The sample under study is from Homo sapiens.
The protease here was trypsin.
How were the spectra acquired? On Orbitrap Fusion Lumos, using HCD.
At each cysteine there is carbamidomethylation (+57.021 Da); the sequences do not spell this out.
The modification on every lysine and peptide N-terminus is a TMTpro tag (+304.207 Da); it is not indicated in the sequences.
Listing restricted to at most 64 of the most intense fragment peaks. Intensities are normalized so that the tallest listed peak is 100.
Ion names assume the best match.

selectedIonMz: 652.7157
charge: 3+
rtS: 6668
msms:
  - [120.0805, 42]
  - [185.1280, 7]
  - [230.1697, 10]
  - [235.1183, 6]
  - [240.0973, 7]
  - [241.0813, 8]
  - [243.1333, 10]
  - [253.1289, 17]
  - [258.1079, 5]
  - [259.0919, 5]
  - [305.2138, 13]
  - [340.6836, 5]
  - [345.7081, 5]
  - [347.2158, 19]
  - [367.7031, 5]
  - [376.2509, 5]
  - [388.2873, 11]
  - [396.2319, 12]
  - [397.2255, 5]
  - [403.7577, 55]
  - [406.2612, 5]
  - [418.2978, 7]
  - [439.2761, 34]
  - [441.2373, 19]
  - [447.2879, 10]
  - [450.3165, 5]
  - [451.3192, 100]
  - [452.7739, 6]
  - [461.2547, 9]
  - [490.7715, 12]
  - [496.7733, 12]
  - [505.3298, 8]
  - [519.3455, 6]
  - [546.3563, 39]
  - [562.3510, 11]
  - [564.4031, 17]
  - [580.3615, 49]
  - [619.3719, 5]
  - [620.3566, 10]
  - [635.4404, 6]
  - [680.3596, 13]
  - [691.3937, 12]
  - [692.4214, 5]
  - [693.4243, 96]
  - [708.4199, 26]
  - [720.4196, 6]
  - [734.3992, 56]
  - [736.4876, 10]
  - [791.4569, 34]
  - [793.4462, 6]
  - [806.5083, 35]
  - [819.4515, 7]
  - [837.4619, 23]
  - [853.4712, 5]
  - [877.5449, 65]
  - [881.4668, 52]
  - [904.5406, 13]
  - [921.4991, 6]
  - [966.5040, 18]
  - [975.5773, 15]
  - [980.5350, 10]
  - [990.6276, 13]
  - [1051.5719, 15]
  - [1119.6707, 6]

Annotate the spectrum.
451.3192  y1 +K
580.3615  y2 +E
708.4199  y3 +Q
837.4619  y4 +E
966.5040  y5 +E
376.2509  b1 +A
447.2879  b2 +A
546.3563  b3 +V
693.4243  b4 +F
806.5083  b5 +L
877.5449  b6 +A
990.6276  b7 +L
1119.6707  b8 +E
562.3510  y2-H2O
691.3937  y3-NH3
345.7081  y3-H2O++
819.4515  y4-H2O
185.1280  int. LA
240.0973  int. EQ-H2O
241.0813  int. EE-H2O
243.1333  int. LE
258.1079  int. EQ
259.0919  int. EE
120.0805  immonium F
305.2138  cleaved tag

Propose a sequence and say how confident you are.
AAVFLALEEQEK [very high]

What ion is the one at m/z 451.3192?
That's y1 at m/z 451.3192, in other words the last residue (K), charge 1+.

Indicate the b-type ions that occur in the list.
b1, b2, b3, b4, b5, b6, b7 and b8.

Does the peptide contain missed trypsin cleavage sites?
Count: 0.

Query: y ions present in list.
y1, y2, y3, y4 and y5.